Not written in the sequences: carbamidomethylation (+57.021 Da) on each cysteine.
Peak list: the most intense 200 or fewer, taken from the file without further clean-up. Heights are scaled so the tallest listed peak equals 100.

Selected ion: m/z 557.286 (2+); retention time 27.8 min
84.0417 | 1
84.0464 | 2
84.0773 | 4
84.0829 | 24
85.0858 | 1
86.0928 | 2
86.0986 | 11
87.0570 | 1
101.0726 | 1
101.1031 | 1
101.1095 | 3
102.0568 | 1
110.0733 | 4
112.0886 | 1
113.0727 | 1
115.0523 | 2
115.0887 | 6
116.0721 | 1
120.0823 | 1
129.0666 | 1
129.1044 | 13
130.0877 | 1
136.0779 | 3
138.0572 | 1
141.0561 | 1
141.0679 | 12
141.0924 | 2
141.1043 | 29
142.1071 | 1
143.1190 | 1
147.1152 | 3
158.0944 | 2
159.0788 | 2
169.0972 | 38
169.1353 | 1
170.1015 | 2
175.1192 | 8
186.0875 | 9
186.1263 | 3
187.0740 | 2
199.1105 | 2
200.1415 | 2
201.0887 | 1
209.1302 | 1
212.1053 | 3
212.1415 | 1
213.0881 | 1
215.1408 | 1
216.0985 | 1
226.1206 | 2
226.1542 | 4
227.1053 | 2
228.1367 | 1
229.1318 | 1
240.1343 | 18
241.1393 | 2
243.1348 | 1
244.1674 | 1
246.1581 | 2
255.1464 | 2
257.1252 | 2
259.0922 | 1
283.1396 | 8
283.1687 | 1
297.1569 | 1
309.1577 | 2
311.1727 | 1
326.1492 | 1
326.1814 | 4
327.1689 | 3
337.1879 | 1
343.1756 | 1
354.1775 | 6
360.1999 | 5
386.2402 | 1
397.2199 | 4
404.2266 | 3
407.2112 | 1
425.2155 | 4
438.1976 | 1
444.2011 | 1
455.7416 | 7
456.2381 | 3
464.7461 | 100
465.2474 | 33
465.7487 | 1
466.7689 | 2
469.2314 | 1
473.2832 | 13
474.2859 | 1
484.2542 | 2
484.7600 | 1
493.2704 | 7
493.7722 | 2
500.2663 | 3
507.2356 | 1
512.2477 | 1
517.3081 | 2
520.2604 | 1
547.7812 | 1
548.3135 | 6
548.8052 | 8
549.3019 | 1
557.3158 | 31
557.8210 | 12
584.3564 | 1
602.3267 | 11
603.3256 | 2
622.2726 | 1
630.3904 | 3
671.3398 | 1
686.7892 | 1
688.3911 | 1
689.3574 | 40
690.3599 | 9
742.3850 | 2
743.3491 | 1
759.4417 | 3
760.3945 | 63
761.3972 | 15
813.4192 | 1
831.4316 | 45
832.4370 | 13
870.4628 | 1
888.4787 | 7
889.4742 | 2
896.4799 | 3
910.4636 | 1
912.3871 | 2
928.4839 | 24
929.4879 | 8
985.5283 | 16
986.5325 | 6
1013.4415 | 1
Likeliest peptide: GGAPAASELNAR, 99%
Chemical formula: C45H76N16O17
Monoisotopic mass: 1112.5574 Da
Backbone bonds with an ion: 10 of 11
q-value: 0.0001
Source protein: Glutathione synthetase (gshB, A0ABX6EFM7)
Neutral mass: 1112.557 Da
Marked peaks: 86.0986 (immonium L/I), 87.0570 (a2), 101.0726 (internal-GA-CO), 112.0886 (immonium R-NH3), 115.0523 (b2), 129.0666 (internal-GA), 158.0944 (a3), 169.0972 (internal-AP), 170.1015 (internal-AP M+1), 175.1192 (y1), 186.0875 (b3), 200.1415 (internal-LN-CO), 215.1408 (internal-EL-CO), 226.1206 (internal-GAP), 228.1367 (internal-LN), 229.1318 (y2-NH3), 240.1343 (internal-APA), 241.1393 (internal-APA M+1), 243.1348 (internal-EL), 246.1581 (y2), 255.1464 (a4), 283.1396 (b4), 297.1569 (internal-GAPA), 311.1727 (internal-APAA), 326.1814 (a5), 327.1689 (internal-PAAS), 343.1756 (y3-NH3), 354.1775 (b5), 360.1999 (y3), 397.2199 (a6), 425.2155 (b6), 455.7416 (y9-H2O^2+), 464.7461 (y9^2+), 465.2474 (y9^2+ M+1), 465.7487 (y9^2+ M+2), 473.2832 (y4), 474.2859 (y4 M+1), 484.2542 (a7), 500.2663 (y10^2+), 512.2477 (b7), 520.2604 (y11-NH3^2+), 602.3267 (y5), 603.3256 (y5 M+1), 689.3574 (y6), 690.3599 (y6 M+1), 742.3850 (y7-H2O), 760.3945 (y7), 761.3972 (y7 M+1), 813.4192 (y8-H2O), 831.4316 (y8), 832.4370 (y8 M+1), 928.4839 (y9), 929.4879 (y9 M+1)
Another precursor seems to contribute: KPEELLTQR (2+), giving 226.1542 (b2), 404.2266 (y3), 517.3081 (y4), 630.3904 (y5), 759.4417 (y6), 888.4787 (y7), 985.5283 (y8)

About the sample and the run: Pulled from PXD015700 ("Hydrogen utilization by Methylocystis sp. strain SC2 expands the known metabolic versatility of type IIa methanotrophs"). Sample species: Methylocystis hydrogenophila. Experimental condition: strain: SC2; material: cells. Cleavage enzyme: trypsin. The mass spectrometer was Q Exactive.